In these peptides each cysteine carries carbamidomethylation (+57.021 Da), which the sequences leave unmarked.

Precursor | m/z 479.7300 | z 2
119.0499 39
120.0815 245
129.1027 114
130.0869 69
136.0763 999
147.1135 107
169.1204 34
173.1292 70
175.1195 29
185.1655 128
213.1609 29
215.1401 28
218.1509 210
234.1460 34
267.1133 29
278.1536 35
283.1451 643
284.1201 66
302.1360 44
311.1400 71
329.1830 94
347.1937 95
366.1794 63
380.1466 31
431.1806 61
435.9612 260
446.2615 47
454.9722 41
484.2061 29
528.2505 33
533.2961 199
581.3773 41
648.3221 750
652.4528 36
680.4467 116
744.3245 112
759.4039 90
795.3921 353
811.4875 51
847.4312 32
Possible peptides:
  YFDSVQ(+0.98)AK, probability 0.99
Elemental formula: C44H63N9O15; Precursor mass error: +1.1 ppm; Matched intensity: 74%; Backbone bonds with an ion: 7 of 7; Taxon: Homo sapiens; Measured neutral mass: 957.445 Da; Order taken from the database: none
Peak annotations:
y1 147.1135
y2 218.1509
y3 347.1937
y4 446.2615
y5 533.2961
y6 648.3221
y7 795.3921
b2 311.1400
y1-H2O 129.1027
y1-NH3 130.0869
y3-H2O 329.1830
a2 283.1451
DSV internal 302.1360
DSVQ(+0.98) internal 431.1806
immonium F 120.0815
immonium Y 136.0763

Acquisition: The sample material stems from Homo sapiens. The proteins underwent trypsin digestion. Peptides were fragmented with HCD.